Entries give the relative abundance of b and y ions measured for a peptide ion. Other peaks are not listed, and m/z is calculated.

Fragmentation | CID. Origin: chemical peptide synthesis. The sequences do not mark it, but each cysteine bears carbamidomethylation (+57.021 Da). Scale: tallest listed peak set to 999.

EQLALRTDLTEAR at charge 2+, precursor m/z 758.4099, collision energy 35
927.489|999 [b8];
589.330|983 [y5];
693.889|763 [y12^2];
1270.664|725 [b11];
246.156|369 [y2];
805.405|191 [y7];
1341.701|127 [b12];
704.357|84 [y6];
711.415|78 [b6];
1141.621|77 [b10];
1040.573|73 [b9];
629.859|42 [y11^2];
571.314|40 [b10^2];
476.246|36 [y4];
573.317|30 [y10^2];
555.314|29 [b5];
812.462|26 [b7];
258.108|24 [b2];
442.230|22 [b4];
371.193|20 [b3];
671.354|20 [b12^2];
481.257|18 [y8^2];
375.199|15 [y3];
961.506|14 [y8];
520.790|8 [b9^2];
1074.590|5 [y9];
1145.627|4 [y10];
464.248|4 [b8^2];
356.211|3 [b6^2];
635.836|3 [b11^2];
403.206|1 [y7^2];
1258.711|1 [y11]

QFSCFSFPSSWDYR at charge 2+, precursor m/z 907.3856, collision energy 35
1057.474|999 [y8];
1144.506|946 [y9];
338.182|914 [y2];
1291.574|351 [y10];
1538.637|339 [y12];
726.306|297 [y11^2];
726.321|297 [y5];
639.289|260 [y4];
813.353|246 [y6];
453.209|224 [y3];
1476.589|197 [b12];
670.265|168 [b5];
757.297|161 [b6];
1451.605|129 [y11];
910.405|80 [y7];
843.356|77 [y13^2];
1361.562|72 [b11];
363.166|61 [b3];
523.197|54 [b4];
1175.483|51 [b10];
769.822|47 [y12^2];
276.134|41 [b2];
1639.652|38 [b13];
1088.451|31 [b9];
1001.419|30 [b8];
646.291|23 [y10^2];
529.241|3 [y8^2]

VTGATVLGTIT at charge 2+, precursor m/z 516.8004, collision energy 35
504.303|999 [y5];
529.298|597 [b6];
913.535|440 [b10];
642.382|437 [b7];
391.219|272 [y4];
800.451|174 [b9];
603.371|156 [y6];
430.230|100 [b5];
233.150|97 [y2];
704.419|75 [y7];
699.404|45 [b8];
329.182|44 [b4];
201.123|27 [b2];
832.477|27 [y9];
334.197|17 [y3];
258.145|10 [b3];
775.456|3 [y8];
933.525|3 [y10]

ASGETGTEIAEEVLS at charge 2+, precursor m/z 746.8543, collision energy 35
1274.575|999 [b13];
846.384|454 [b9];
647.325|385 [y6];
1046.464|369 [b11];
1175.506|275 [b12];
1047.520|223 [y10];
917.421|211 [b10];
576.288|191 [y5];
447.245|181 [y4];
733.300|165 [b8];
760.409|115 [y7];
1148.568|97 [y11];
889.451|83 [y8];
604.257|82 [b7];
219.134|75 [y2];
345.140|49 [b4];
318.202|39 [y3];
446.188|33 [b5];
503.210|30 [b6];
990.499|25 [y9];
1277.611|10 [y12];
1387.659|4 [b14];
1421.664|1 [y14]

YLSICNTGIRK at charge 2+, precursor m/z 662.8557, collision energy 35
524.782|999 [y9^2];
1048.557|639 [y9];
848.441|629 [y7];
581.324|218 [y10^2];
688.410|215 [y6];
961.525|173 [y8];
277.155|149 [b2];
473.319|112 [y4];
364.187|108 [b3];
424.724|100 [y7^2];
574.367|93 [y5];
481.266|86 [y8^2];
303.214|72 [y2];
1178.599|60 [b10];
416.298|49 [y3];
589.803|34 [b10^2];
637.301|21 [b5];
852.392|13 [b7];
1161.641|12 [y10];
477.271|11 [b4];
909.413|11 [b8];
1022.498|7 [b9];
751.344|7 [b6]

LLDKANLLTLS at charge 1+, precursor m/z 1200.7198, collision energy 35
1095.677|999 [b10];
881.545|351 [b8];
982.593|232 [b9];
768.461|148 [b7];
655.377|89 [b6];
859.525|34 [y8];
974.552|27 [y9];
541.334|22 [b5];
470.297|12 [b4];
1087.636|4 [y10];
731.430|2 [y7];
433.266|2 [y4];
546.350|1 [y5];
660.393|1 [y6];
342.202|1 [b3]

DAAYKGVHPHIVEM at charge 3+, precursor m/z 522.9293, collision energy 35
709.365|999 [b13^2];
644.844|526 [b12^2];
595.309|125 [b11^2];
690.858|89 [y12^2];
538.767|56 [b10^2];
279.101|44 [y2];
421.172|39 [b4];
655.340|30 [y11^2];
421.711|29 [b8^2];
150.058|24 [y1];
842.416|22 [b8];
725.365|16 [y6];
378.169|13 [y3];
258.108|11 [b3];
187.071|11 [b2];
705.357|10 [b7];
726.377|8 [y13^2];
573.808|8 [y10^2];
628.312|5 [y5];
491.253|5 [y4];
509.761|5 [y9^2];
431.716|3 [y7^2];
470.238|3 [b9^2];
606.288|2 [b6];
549.267|2 [b5];
363.186|1 [y6^2];
939.468|1 [b9];
481.250|1 [y8^2];
862.424|1 [y7];
353.182|1 [b7^2];
1076.527|1 [b10];
314.660|1 [y5^2];
1018.514|1 [y9];
303.648|1 [b6^2];
1189.611|1 [b11];
275.137|1 [b5^2]